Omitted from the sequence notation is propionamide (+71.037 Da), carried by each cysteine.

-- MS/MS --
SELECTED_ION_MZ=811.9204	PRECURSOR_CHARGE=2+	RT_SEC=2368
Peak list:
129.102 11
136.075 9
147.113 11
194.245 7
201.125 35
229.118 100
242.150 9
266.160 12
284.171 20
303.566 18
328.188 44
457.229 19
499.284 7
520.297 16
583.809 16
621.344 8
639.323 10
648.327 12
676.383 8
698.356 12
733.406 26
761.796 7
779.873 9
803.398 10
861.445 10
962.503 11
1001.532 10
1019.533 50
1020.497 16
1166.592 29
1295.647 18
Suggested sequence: DLVEFGTQGGVHVHK, probability 0.99
Theoretical neutral mass: 1621.8213 Da
Error: +3.1 ppm
Matched intensity: 81%
Bond coverage: 10 of 14
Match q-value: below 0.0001
From protein: Xylulose kinase (XYLB, Q3SYZ6)
Location: 42-56
Assignments: 147.113 = y1 | 284.171 = y2 | 520.297 = y4 | 676.383 = y6 | 733.406 = y7 | 962.503 = y9 | 1019.533 = y10 | 1166.592 = y11 | 583.809 = y11(2+) | 1295.647 = y12 | 648.327 = y12(2+) | 229.118 = b2 | 328.188 = b3 | 457.229 = b4 | 129.102 = y1-H2O | 266.160 = y2-H2O | 1001.532 = y10-H2O | 639.323 = y12-H2O(2+) | 201.125 = a2 | 803.398 = precursor-NH3(2+)

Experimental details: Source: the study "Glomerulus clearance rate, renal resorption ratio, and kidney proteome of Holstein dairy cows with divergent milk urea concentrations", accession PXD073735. This one is from Bos taurus. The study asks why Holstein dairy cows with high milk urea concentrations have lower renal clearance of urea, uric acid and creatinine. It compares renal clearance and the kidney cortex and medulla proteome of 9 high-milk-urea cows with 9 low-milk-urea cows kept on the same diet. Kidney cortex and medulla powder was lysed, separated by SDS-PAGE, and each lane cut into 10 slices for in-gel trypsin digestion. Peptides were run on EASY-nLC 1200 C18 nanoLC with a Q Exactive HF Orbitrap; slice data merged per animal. Conditions of this sample: strain: German Holstein; material: kidney cortex and medulla; medium: total mixed ration, 15% crude protein. The enzyme used for digestion was trypsin. The data come from Q Exactive HF.